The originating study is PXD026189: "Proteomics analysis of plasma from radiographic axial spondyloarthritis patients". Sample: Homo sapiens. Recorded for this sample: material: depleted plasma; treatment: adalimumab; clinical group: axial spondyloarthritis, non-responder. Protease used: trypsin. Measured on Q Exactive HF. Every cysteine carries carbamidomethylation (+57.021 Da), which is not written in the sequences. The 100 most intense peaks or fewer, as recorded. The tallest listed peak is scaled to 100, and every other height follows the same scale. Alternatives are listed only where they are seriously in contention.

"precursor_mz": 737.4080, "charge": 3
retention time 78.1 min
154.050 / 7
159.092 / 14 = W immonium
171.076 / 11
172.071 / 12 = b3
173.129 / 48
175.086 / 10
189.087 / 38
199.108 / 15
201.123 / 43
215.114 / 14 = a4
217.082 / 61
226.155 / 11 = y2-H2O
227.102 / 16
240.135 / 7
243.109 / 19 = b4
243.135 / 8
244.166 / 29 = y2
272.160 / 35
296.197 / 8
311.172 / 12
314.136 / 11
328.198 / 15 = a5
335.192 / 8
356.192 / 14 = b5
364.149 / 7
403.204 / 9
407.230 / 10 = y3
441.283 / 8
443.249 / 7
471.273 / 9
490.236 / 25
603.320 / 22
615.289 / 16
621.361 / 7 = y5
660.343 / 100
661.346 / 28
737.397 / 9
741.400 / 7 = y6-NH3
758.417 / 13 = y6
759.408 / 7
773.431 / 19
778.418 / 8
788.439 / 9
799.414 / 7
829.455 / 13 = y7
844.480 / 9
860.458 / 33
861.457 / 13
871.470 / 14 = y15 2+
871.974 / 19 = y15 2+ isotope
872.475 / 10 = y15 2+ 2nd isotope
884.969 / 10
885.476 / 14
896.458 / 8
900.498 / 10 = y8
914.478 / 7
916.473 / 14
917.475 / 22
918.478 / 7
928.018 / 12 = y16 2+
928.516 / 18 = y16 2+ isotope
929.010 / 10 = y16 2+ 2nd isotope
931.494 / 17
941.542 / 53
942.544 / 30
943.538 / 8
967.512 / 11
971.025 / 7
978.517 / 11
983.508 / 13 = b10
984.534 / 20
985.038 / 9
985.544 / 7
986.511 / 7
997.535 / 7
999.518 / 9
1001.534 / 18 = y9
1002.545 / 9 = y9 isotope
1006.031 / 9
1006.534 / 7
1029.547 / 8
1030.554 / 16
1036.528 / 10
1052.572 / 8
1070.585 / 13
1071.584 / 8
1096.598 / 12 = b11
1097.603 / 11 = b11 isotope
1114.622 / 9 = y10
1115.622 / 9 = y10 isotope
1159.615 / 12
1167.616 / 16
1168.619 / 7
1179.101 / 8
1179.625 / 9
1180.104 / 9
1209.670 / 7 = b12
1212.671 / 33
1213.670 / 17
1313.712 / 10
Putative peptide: GGGALLGDRWILTAAHTLYPK
Assignment confidence: moderate, 80%
Could also be: GGGALLGDRWILTAAHTIYPK (very weak, 20%)
Neutral mass: 2209.202 Da